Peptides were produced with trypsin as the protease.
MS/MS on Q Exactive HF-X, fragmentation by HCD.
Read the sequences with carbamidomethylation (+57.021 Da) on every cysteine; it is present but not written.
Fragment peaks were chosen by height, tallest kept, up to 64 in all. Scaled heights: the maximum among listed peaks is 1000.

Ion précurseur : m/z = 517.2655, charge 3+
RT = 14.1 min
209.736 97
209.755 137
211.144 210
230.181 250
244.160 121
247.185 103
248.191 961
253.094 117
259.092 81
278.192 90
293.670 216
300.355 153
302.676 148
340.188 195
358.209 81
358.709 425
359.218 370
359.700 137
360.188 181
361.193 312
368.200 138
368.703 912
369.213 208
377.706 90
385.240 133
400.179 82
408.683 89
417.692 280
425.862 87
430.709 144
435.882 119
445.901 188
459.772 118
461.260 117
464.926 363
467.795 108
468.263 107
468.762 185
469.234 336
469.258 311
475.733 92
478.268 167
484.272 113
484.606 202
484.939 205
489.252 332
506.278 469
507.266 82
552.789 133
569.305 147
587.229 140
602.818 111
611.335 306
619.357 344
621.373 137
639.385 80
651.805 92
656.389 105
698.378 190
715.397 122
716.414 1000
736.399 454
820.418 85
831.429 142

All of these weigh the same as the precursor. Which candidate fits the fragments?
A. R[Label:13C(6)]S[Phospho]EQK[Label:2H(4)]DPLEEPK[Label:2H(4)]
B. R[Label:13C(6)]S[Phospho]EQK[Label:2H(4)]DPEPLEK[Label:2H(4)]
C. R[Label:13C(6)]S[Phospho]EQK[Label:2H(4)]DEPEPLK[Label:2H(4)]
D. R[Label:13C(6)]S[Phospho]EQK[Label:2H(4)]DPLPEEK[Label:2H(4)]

It's A: R[Label:13C(6)]S[Phospho]EQK[Label:2H(4)]DPLEEPK[Label:2H(4)].

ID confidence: 99%
Ion assignments:
* 716.414 = y6
* 248.191 = y2
* 368.703 = b6-H3PO4(2+)
* 506.278 = y4
* 736.399 = b6-H3PO4
* 358.709 = y6(2+)
* 359.218 = y3-H2O
* 619.357 = y5
* 489.252 = b4-H3PO4
* 361.193 = b3-H3PO4
* 417.692 = b6(2+)
* 230.181 = y2-H2O
* 211.144 = int(PL)
* 484.939 = precursor-H3PO4(3+) iso1
* 484.606 = precursor-H3PO4(3+)
* 340.188 = int(PLE)
* 831.429 = y7
* 587.229 = b4
* 621.373 = b5-H3PO4
* 602.818 = b10-H3PO4(2+)
* 651.805 = b10(2+)
* 408.683 = b6-H2O(2+)
* 259.092 = int(EE)